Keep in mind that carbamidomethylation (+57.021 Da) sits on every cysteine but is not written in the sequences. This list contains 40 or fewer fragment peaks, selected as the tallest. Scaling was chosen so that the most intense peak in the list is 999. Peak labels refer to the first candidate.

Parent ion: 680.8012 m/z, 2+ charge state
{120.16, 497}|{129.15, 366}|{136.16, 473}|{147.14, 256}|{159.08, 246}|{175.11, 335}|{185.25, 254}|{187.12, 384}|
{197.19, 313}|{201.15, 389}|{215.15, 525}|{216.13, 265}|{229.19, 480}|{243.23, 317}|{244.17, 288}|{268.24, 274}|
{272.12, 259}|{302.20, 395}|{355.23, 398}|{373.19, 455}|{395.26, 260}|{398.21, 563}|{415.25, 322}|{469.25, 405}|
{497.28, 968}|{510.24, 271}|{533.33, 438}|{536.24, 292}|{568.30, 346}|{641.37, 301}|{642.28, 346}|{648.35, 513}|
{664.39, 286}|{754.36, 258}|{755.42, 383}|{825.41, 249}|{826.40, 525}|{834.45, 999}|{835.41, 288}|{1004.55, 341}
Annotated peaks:
ion	m/z
y1	147.14
y3	395.26
y4	510.24
y5	641.37
y6	754.36
y7	825.41
b2	272.12
b3	373.19
b4	536.24
y1-H2O	129.15
immonium F	120.16
immonium Y	136.16
Potential peptides:
* [Gln->pyro-Glu]-QCTYALMDTFK [firm]
PTMs: cyclisation to pyroglutamate on the N-terminus | Molecular formula: C60H89N13O19S2 | Theoretical neutral mass: 1359.5839 Da | Share of listed intensity explained: 25% | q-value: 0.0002 | Protein: Putative DNA-directed RNA polymerase beta' subunit (SPN3US_0035, G5DEC8) | Species: Salmonella phage | Measured neutral mass: 1359.588 Da

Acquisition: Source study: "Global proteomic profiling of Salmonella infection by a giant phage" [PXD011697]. Species: Salmonella phage SPN3US. Experimental condition: material: cells; medium: M9CA medium with glucose. Proteins were cut into peptides with trypsin. MS instrument: Orbitrap Fusion Lumos. MS2 resolution: low (0.5 m/z tolerance).